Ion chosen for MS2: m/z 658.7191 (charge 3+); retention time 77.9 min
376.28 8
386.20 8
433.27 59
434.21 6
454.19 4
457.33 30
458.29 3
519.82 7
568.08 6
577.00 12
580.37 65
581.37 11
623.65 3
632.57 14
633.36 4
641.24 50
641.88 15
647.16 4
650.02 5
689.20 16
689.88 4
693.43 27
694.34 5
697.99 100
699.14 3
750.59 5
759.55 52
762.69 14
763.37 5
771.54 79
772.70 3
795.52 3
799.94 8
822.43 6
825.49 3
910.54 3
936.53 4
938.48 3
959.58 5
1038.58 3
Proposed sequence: VK(tmt)PLQDQNELFGK(tmt) [0.99]
Elemental formula: C84[13C]8H150N20[15N]2O25
Theoretical neutral mass: 1973.1352 Da
Error: +0.2 ppm
Matched intensity: 88%
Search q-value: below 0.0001
Protein's organism: Homo sapiens
Observed mass: 1973.135 Da
Residues the ladder does not order: V1-K2, P3-Q5
Marked peaks: y1 at 376.28, y2 at 433.27, y2 isotope at 434.21, b2 at 457.33, b2 isotope at 458.29, b7(2+) at 519.82, b8(2+) at 577.00, y3 at 580.37, y3 isotope at 581.37, b9-18(2+) at 632.57, b9(2+) at 641.24, b10-18(2+) or b10-17(2+) at 689.20, y4 at 693.43, y4 isotope at 694.34, b10(2+) at 697.99, y11(2+) at 759.55, b11-18(2+) at 762.69, b11(2+) at 771.54, b5 at 795.52, b12(2+) at 799.94, y5 at 822.43, b6 at 910.54, y6 at 936.53, b7 at 1038.58

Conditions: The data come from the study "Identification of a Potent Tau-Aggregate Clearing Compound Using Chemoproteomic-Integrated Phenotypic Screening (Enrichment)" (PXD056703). The sample was sourced from Homo sapiens. Sample conditions: strain: SH-SY5Y; material: cell lysate; extract: streptavidin enrichment of probe-labelled proteins. The proteins were cleaved with trypsin. Run on Orbitrap Fusion Lumos, fragmented with CID. Fragment tolerance: 0.5 m/z.